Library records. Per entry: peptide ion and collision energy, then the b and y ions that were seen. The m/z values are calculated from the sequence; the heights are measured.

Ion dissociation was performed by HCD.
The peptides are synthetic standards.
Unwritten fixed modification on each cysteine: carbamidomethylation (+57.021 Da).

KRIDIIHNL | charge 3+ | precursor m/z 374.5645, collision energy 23
132.102 88 y1
143.105 4 b2²⁺
199.647 6 b3²⁺
246.145 127 y2
248.648 399 y4²⁺
257.161 107 b4²⁺
285.203 6 b2
305.190 32 y5²⁺
313.703 21 b5²⁺
370.245 16 b6²⁺
383.204 128 y3
398.287 7 b3
419.245 7 y7²⁺
438.774 522 b7²⁺
495.796 212 b8²⁺
496.288 999 y4
497.296 257 y8²⁺
513.314 57 b4
609.372 175 y5
626.398 29 b5
724.399 16 y6
739.482 96 b6
837.483 9 y7

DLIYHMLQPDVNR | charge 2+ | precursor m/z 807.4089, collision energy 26
175.119 79 y1
229.118 701 b2
289.162 59 y2
342.202 486 b3
388.230 330 y3
505.266 87 b4
555.280 737 y9²⁺
600.310 998 y5
636.811 999 y10²⁺
642.325 459 b5
693.353 368 y11²⁺
728.369 521 y6
749.895 283 y12²⁺
773.365 447 b6
841.453 665 y7
886.449 331 b7
972.493 820 y8
1014.508 577 b8
1109.552 698 y9
1226.587 152 b10
1272.615 359 y10
1325.656 62 b11
1439.699 72 b12

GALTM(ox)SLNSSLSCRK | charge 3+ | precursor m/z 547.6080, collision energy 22
129.066 40 b2
147.113 9 y1
242.150 92 b3
343.198 56 b4
476.237 39 y8²⁺
490.233 26 b5
532.779 54 y9²⁺
550.277 12 y4
576.296 195 y10²⁺
649.813 412 y11²⁺
690.349 8 b7
700.337 999 y12²⁺
747.856 29 b14²⁺
756.879 284 y13²⁺

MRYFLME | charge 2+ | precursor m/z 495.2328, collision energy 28
148.060 626 y1
279.101 268 y2
288.149 61 b2
299.644 7 b4²⁺
356.186 13 b5²⁺
451.212 32 b3
598.281 343 b4
711.365 999 b5
842.405 341 b6
858.418 23 y6

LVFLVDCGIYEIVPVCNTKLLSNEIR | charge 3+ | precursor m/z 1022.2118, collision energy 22
175.119 43 y1
213.160 317 b2
288.203 32 y2
360.228 500 b3
473.312 422 b4
572.381 355 b5
618.321 18 y5
674.356 59 y11²⁺
687.408 102 b6
731.405 22 y6
772.417 999 y13²⁺
821.951 294 y14²⁺
847.438 87 b7
878.493 116 y15²⁺
904.460 74 b8
943.014 213 y16²⁺
1017.544 236 b9
1024.546 700 y17²⁺
1081.088 78 y18²⁺
1109.599 312 y19²⁺
1111.073 34 b19²⁺
1180.607 58 b10
1189.614 258 y20²⁺
1247.127 837 y21²⁺
1296.662 463 y22²⁺
1309.650 56 b11
1353.204 156 y23²⁺
1422.734 40 b12
1521.802 91 b13
1543.826 87 y13

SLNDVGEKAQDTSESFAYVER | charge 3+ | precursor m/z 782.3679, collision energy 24
175.119 57 y1
201.123 275 b2
304.162 82 y2
315.166 76 b3
403.230 126 y3
430.193 235 b4
529.262 178 b5
566.293 338 y4
579.275 67 b11²⁺
586.283 35 b6
594.780 28 y10²⁺
629.799 110 b12²⁺
637.330 532 y5
673.315 64 b13²⁺
715.326 55 b7
716.323 42 y12²⁺
737.836 83 b14²⁺
784.399 377 y6
815.889 106 y14²⁺
843.421 40 b8
871.431 557 y7
880.410 57 y15²⁺
890.405 63 b17²⁺
908.921 999 y16²⁺
914.458 82 b9
958.455 340 y17²⁺
1000.473 240 y8
1015.969 294 y18²⁺
1042.516 109 b10
1072.990 738 y19²⁺
1087.505 271 y9
1157.543 50 b11
1188.553 113 y10
1258.591 49 b12
1303.580 95 y11
1502.676 33 y13

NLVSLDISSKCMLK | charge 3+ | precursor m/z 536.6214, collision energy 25
147.113 42 y1
228.134 156 b2
260.197 12 y2
327.203 72 b3
483.759 54 y8²⁺
541.273 57 y9²⁺
597.815 75 y10²⁺
641.331 527 y11²⁺
642.346 75 b6
690.865 999 y12²⁺
747.407 36 y13²⁺
766.395 12 y6
853.427 51 y7
1081.538 29 y9

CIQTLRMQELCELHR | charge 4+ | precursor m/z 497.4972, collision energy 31
175.119 458 y1
274.122 248 b2
312.178 388 y2
357.671 215 y5²⁺
402.181 65 b3
414.213 95 y6²⁺
425.262 386 y3
452.231 82 b7²⁺
529.269 212 y12³⁺
554.305 636 y4
571.956 212 y13³⁺
580.781 209 b9²⁺
714.335 999 y5
742.877 282 y11²⁺
793.401 369 y12²⁺
827.419 209 y6
857.430 79 y13²⁺

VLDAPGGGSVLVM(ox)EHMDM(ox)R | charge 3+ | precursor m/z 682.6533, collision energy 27
175.119 31 y1
213.160 210 b2
322.154 97 y2
328.187 352 b3
399.224 108 b4
610.320 12 b7
718.820 14 y12²⁺
747.331 34 y13²⁺
754.373 14 b9
775.842 98 y14²⁺
824.368 999 y15²⁺
859.887 153 y16²⁺
917.400 418 y17²⁺
973.942 39 y18²⁺
981.359 66 y7
1080.427 44 y8
1193.511 41 y9

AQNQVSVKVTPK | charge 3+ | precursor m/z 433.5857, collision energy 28
147.113 32 y1
200.103 292 b2
244.166 213 y2
286.692 33 y5²⁺
314.146 13 b3
336.226 18 y6²⁺
345.213 83 y3
379.742 135 y7²⁺
428.238 102 b8²⁺
429.276 93 y8²⁺
442.204 21 b4
444.282 68 y4
493.306 100 y9²⁺
550.327 999 y10²⁺
572.377 88 y5
614.356 111 y11²⁺
671.445 64 y6
758.477 336 y7
857.545 263 y8

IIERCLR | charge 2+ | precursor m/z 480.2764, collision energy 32
175.119 855 y1
227.175 451 b2
288.203 106 y2
302.671 999 y4²⁺
336.679 21 b5²⁺
356.218 21 b3
367.192 165 y5²⁺
423.734 290 y6²⁺
448.234 289 y3
512.319 149 b4
604.335 15 y4
672.350 269 b5
733.377 122 y5
785.434 300 b6
846.461 41 y6